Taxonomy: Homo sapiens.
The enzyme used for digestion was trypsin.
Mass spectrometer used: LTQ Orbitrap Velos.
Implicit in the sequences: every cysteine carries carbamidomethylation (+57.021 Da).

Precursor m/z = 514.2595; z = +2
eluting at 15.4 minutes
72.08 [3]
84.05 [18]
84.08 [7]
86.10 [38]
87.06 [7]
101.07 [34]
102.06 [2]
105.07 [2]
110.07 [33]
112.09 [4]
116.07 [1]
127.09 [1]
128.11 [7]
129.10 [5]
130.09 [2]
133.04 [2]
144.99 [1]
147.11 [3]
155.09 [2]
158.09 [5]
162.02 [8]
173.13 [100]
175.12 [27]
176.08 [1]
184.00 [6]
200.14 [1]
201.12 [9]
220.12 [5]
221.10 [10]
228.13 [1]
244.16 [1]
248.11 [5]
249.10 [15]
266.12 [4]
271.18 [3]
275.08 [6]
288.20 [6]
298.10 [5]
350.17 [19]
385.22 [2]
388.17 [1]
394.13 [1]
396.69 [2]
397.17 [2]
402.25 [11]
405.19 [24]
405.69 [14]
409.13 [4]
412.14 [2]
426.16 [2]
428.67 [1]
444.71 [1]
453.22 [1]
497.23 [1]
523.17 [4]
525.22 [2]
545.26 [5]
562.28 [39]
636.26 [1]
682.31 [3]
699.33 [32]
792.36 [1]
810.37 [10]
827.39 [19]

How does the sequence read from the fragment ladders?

The 2+ precursor at m/z 514.2595 corresponds to a neutral mass of 1026.504 Da.

y ions read from the C-terminal end; the starting point is water plus a proton (19.018):
y1 175.12: +156.10 = R
y2 288.20: +113.08 = L/I
y3 402.25: +114.05 = N
y4 562.28: +160.03 = C(+57.02)
y5 699.33: +137.05 = H
y6 827.39: +128.06 = Q
Whole peptide (MH+) minus the last y ion: 200.12 = a gap, perhaps L/I + S, or T + V

Combined: (200.12 Da)QHCNLR. These steps give only the mass of each gap. Any L could be I.

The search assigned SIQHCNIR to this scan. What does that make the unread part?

200.12 Da is SI, whose residues add up to 200.116.
Its calculated mass is 1026.503 Da, and the precursor gives 1026.504.

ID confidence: 0.99
Fragment matches: 175.12 -> y1, 288.20 -> y2, 402.25 -> y3, 562.28 -> y4, 699.33 -> y5, 350.17 -> y5²⁺, 827.39 -> y6, 201.12 -> b2, 158.09 -> y1-NH3, 271.18 -> y2-NH3, 385.22 -> y3-NH3, 682.31 -> y5-NH3, 810.37 -> y6-NH3, 405.69 -> y6-NH3²⁺, 173.13 -> a2, 200.14 -> NI-CO internal, 228.13 -> NI internal, 266.12 -> QH internal, 275.08 -> CN internal, 298.10 -> HC internal, 388.17 -> CNI internal, 412.14 -> HCN internal, 426.16 -> QHC internal, 525.22 -> HCNI internal, 84.05 -> Imm-Q-NH3, 86.10 -> Imm-L/I, 87.06 -> Imm-N, 101.07 -> Imm-Q, 110.07 -> Imm-H, 112.09 -> Imm-R-NH3, 133.04 -> Imm-C(cam)